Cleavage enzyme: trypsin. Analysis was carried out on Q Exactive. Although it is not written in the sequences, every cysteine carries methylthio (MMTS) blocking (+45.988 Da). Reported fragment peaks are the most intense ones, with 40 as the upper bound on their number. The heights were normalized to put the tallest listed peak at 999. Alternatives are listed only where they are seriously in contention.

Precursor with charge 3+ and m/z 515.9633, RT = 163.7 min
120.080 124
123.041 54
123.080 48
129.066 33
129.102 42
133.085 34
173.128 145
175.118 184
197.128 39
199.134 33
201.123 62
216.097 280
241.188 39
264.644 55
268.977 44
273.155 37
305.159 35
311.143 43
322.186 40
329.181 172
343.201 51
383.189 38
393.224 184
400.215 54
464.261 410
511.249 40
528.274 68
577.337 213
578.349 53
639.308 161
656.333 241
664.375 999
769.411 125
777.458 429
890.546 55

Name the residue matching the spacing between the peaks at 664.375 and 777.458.
The step is 113.083; leucine or isoleucine (L/I) has residue mass 113.084 and matches it.

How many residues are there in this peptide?
The peptide is 14 residues long.

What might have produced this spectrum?
TNLAQQIISLAAFR
Match confidence: near certain

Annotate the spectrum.
mz,ion
120.080,imm. F
173.128,internal-IS-CO
175.118,y1
201.123,internal-IS
216.097,b2
305.159,y2-NH3
322.186,y2
329.181,b3
383.189,b4-NH3
393.224,y3
400.215,b4
464.261,y4
511.249,b5-NH3
528.274,b5
577.337,y5
639.308,b6-NH3
656.333,b6
664.375,y6
769.411,b7
777.458,y7
890.546,y8

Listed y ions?
y1, y2, y3, y4, y5, y6, y7 and y8.

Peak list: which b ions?
b2, b3, b4, b5, b6 and b7.

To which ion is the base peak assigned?
mz=664.375; ion=y6; description=the last 6 residues (SLAAFR), charge 1+